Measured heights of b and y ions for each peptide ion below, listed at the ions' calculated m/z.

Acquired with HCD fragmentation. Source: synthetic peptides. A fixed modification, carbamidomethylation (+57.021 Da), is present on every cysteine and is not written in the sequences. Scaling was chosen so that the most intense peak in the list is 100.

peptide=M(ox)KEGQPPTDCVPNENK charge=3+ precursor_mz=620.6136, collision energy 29
147.113|3%(y1) 261.156|10%(y2)
276.138|6%(b2) 295.634|2%(b5++)
301.151|14%(y5++) 344.160|9%(b6++)
350.685|1%(y6++) 390.198|3%(y3)
392.687|2%(b7++) 405.180|4%(b3)
430.700|1%(y7++) 443.210|4%(b8++)
462.202|2%(b4) 500.724|4%(b9++)
504.241|5%(y4) 580.739|4%(b10++)
587.264|9%(y10++) 590.260|53%(b5)
601.294|100%(y5) 630.273|3%(b11++)
635.790|85%(y11++) 687.313|6%(b6)
700.362|13%(y6) 860.393|13%(y7)
885.413|2%(b8) 975.420|13%(y8)
1000.440|2%(b9) 1076.468|12%(y9)
1160.471|2%(b10) 1173.521|14%(y10)
1259.539|2%(b11) 1270.573|2%(y11)

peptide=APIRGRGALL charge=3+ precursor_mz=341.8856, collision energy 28
132.102|18%(y1) 169.097|1%(b2)
245.186|1%(y2) 265.176|8%(y5++)
326.206|2%(b6++) 354.717|15%(b7++)
371.738|6%(y7++) 390.235|28%(b8++)
428.280|23%(y8++) 446.777|22%(b9++)
476.806|100%(y9++) 586.367|2%(y6)
708.426|1%(b7) 742.468|1%(y7)
779.464|3%(b8)

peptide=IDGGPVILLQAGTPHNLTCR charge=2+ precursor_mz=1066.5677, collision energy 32
175.119|15%(y1) 436.197|28%(y3)
539.282|55%(b6) 652.366|45%(b7)
663.324|14%(y5) 765.451|19%(b8)
797.430|13%(y14++) 800.383|15%(y6)
897.436|100%(y7) 952.512|13%(y18++)
1055.505|82%(y9) 1126.542|73%(y10)
1254.601|76%(y11) 1367.685|80%(y12)
1480.769|90%(y13) 1593.853|18%(y14)

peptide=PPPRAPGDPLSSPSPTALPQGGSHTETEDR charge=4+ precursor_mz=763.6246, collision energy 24
175.119|12%(y1) 195.113|6%(b2)
290.146|9%(y2) 394.706|100%(b8++)
443.233|4%(b9++) 444.196|3%(y7++)
499.775|44%(b10++) 519.304|3%(b5)
520.236|4%(y4) 543.291|28%(b11++)
544.734|4%(y10++) 565.936|34%(y16+++)
586.807|64%(b12++) 594.947|3%(y17+++)
627.298|64%(y18+++) 635.333|6%(b13++)
649.279|4%(y5) 656.308|26%(y19+++)
657.289|58%(y12++) 678.849|32%(b14++)
685.319|3%(y20+++) 713.831|10%(y13++)
749.350|18%(y14++) 750.326|9%(y6)
755.365|47%(y22+++) 768.057|4%(b24+++)
777.899|3%(b16++) 788.405|35%(b8)
799.874|7%(y15++) 801.740|4%(b25+++)
813.418|18%(b17++) 848.400|58%(y16++)
869.960|25%(b18++) 887.385|3%(y7)
891.916|17%(y17++) 921.451|4%(b28+++)
940.443|76%(y18++) 953.129|11%(y28+++)
959.793|4%(b29+++) 982.515|2%(b20++)
983.959|17%(y19++) 985.479|8%(y29+++)
998.542|8%(b10) 1027.475|19%(y20++)
1085.574|4%(b11) 1088.460|6%(y10)
1132.543|27%(y22++) 1172.606|16%(b12)
1313.572|28%(y12)

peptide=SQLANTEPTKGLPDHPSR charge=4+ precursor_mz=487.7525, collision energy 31
175.119|11%(y1) 180.106|5%(y3++)
216.098|100%(b2) 248.635|16%(y4++)
262.151|3%(y2) 329.182|11%(b3)
354.675|23%(y6++) 359.204|47%(y3)
400.219|5%(b4) 402.219|15%(y11+++)
439.728|3%(y8++) 478.916|5%(y13+++)
496.263|53%(y4) 503.775|11%(y9++)
516.930|8%(y14+++) 540.609|15%(y15+++)
554.299|13%(y10++) 578.304|10%(y16+++)
602.825|81%(y11++) 611.290|5%(y5)
667.347|11%(y12++) 708.342|55%(y6)
717.870|18%(y13++) 774.892|25%(y14++)
810.410|18%(y15++) 821.426|3%(y7)
878.448|22%(y8) 1006.543|3%(y9)
1204.643|6%(y11)

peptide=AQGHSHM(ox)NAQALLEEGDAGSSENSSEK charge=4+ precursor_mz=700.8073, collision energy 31
147.113|5%(y1) 200.103|4%(b2)
257.124|1%(b3) 276.155|2%(y2)
363.187|6%(y3) 383.158|1%(b7++)
383.833|1%(b11+++) 390.672|2%(y7++)
394.183|2%(b4) 434.188|2%(y8++)
440.180|5%(b8++) 450.219|7%(y4)
459.223|1%(b13+++) 462.699|1%(y9++)
475.698|10%(b9++) 481.215|1%(b5)
498.217|3%(y10++) 502.237|1%(b14+++)
539.728|26%(b10++) 564.258|17%(b16+++)
564.262|17%(y5) 575.246|100%(b11++)
631.788|73%(b12++) 688.330|42%(b13++)
693.305|15%(y6) 752.852|32%(b14++)
765.310|1%(b7) 780.337|29%(y7)
817.373|6%(b15++) 845.884|3%(b16++)
867.369|21%(y8) 879.353|2%(b8)
903.397|16%(b17++) 924.391|50%(y9)
938.916|2%(b18++) 950.390|4%(b9)
967.427|2%(b19++) 995.428|10%(y10)
1078.448|4%(b10) 1110.455|3%(y11)
1149.485|6%(b11) 1167.476|4%(y12)
1262.569|5%(b12) 1296.519|1%(y13)
1375.654|2%(b13)

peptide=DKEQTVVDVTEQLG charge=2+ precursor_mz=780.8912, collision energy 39
189.123|80%(y2) 244.129|58%(b2)
317.182|16%(y3) 373.172|46%(b3)
458.225|36%(b8++) 501.230|49%(b4)
558.283|14%(b10++) 602.278|37%(b5)
701.346|68%(b6) 800.415|57%(b7)
915.442|100%(b8) 1014.510|21%(b9)
1115.558|13%(b10)

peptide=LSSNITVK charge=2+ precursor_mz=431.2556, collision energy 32
147.113|15%(y1) 201.123|22%(b2)
246.181|13%(y2) 347.229|32%(y3)
402.198|7%(b4) 460.313|9%(y4)
515.282|2%(b5) 574.356|9%(y5)
661.388|58%(y6) 748.420|100%(y7)

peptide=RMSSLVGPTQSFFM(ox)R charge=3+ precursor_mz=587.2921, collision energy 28
175.119|8%(y1) 308.649|2%(y4++)
322.154|5%(y2) 337.686|4%(b6++)
414.723|4%(b8++) 416.195|2%(y6++)
462.213|8%(b4) 465.247|6%(b9++)
469.223|19%(y3) 515.245|33%(y8++)
543.755|19%(y9++) 572.793|4%(b11++)
575.297|84%(b5) 593.290|1%(y10++)
616.291|25%(y4) 674.365|99%(b6)
703.323|50%(y5) 731.387|100%(b7)
831.382|31%(y6) 929.487|9%(b9)
932.429|17%(y7) 1029.482|8%(y8)
1086.504|14%(y9)